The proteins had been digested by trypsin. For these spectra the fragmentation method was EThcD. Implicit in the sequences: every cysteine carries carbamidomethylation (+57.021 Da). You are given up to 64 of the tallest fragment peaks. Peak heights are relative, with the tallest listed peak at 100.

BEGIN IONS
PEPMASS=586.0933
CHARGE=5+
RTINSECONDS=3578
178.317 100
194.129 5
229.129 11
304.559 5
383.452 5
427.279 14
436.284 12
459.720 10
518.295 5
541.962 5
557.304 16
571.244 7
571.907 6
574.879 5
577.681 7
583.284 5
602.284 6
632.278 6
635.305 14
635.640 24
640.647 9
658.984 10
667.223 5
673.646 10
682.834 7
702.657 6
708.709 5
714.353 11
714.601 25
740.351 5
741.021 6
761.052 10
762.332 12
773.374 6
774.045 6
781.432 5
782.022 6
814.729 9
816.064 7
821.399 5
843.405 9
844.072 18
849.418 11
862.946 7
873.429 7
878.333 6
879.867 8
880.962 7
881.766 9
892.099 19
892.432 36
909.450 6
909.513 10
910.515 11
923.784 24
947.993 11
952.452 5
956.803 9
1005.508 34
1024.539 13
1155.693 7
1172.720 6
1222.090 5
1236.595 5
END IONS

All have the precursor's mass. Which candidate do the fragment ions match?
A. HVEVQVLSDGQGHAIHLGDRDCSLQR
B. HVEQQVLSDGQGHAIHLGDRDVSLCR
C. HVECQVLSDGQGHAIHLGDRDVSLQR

HVEVQVLSDGQGHAIHLGDRDCSLQR, option A.

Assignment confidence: near certain, 99%
Assignments:
z7++: 459.720
z10++: 602.284
z17+++: 635.305
z17+++ isotope: 635.640
y17+++: 640.647
z18+++: 673.646
z19+++: 702.657
z20+++: 740.351
c21+++: 761.052
z6+: 762.332
z21+++: 773.374
z22+++: 816.064
y22+++: 821.399
c23+++: 843.405
c16++: 862.946
z24+++: 892.099
z24+++ isotope: 892.432
c8+: 909.513
c8+ isotope: 910.515
c25+++: 923.784
c18++: 947.993
z17++: 952.452
c19++: 1005.508
c9+: 1024.539